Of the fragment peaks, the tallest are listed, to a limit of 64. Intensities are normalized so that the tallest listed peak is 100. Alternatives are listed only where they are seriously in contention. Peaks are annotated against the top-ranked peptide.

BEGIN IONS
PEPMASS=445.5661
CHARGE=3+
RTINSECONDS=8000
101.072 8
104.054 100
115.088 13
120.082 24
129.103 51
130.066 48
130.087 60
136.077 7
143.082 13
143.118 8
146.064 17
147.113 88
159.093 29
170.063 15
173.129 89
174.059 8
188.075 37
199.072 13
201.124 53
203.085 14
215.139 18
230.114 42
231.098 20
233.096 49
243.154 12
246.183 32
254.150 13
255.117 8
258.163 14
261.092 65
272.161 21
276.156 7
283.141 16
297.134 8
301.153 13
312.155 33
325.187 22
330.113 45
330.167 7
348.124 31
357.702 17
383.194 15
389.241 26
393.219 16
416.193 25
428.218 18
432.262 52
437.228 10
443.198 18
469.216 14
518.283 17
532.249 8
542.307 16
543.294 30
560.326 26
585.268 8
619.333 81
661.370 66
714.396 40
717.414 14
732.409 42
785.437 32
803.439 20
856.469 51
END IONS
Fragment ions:
- 147.113: y1 +K
- 246.183: y2 +V
- 432.262: y3 +W
- 560.326: y4 +Q
- 661.370: y5 +T
- 732.409: y6 +A
- 803.439: y7 +A
- 261.092: b2 +ME
- 348.124: b3 +S
- 532.249: b5 +IA
- 129.103: y1-H2O
- 130.087: y1-NH3
- 542.307: y4-H2O
- 543.294: y4-NH3
- 714.396: y6-H2O
- 357.702: y6-H2O++
- 785.437: y7-H2O
- 393.219: y7-H2O++
- 856.469: y8-H2O
- 330.113: b3-H2O
- 443.198: b4-H2O
- 585.268: b6-H2O
- 233.096: a2
- 115.088: internal AA-CO
- 143.082: internal AA
- 173.129: internal SI-CO
- 201.124: internal SI
- 230.114: internal TQ
- 254.150: internal SIA-H2O
- 272.161: internal SIA
- 283.141: internal ATQ-H2O
- 301.153: internal ATQ
- 312.155: internal ESI-H2O
- 330.167: internal ESI
- 416.193: internal TQW
- 101.072: imm(Q)
- 104.054: imm(M)
- 159.093: imm(W)
Interpretation: MESIAAATQWVK (99%)
Bond coverage: 9 of 11; Organism: Homo sapiens; Neutral mass: 1333.676 Da; Stretches of unproven order: M1-E2, I4-A5

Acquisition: Species of origin: Homo sapiens. Experimental condition: method: Q Exactive, LC-MS/MS. Cleaved with trypsin. The technique used to fragment the peptides was HCD.